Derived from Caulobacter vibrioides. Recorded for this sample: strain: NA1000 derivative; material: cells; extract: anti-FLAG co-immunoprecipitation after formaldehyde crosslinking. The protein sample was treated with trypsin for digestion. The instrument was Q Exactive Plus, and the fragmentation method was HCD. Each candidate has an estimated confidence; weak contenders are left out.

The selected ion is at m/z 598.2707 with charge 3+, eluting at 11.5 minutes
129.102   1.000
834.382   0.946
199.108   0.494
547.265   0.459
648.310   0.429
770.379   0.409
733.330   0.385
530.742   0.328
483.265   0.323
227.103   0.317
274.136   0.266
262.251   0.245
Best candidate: TDKTDTAPEGETPM[+15.9949]QR (confidence 0.90)
Mods: oxidation on M14; Formula: C71H117N21O31S; Precursor error: -2.4 ppm; Intensity explained: 78%; Bond coverage: 4 of 15; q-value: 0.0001; Observed mass: 1791.790 Da
Peaks accounted for: {"199.11": "int. TP", "227.10": "int. PE", "274.14": "y4++", "483.27": "y4-CH4SO", "530.74": "y9++", "547.27": "y4", "648.31": "y5", "733.33": "b7", "770.38": "y7-CH4SO", "834.38": "y7"}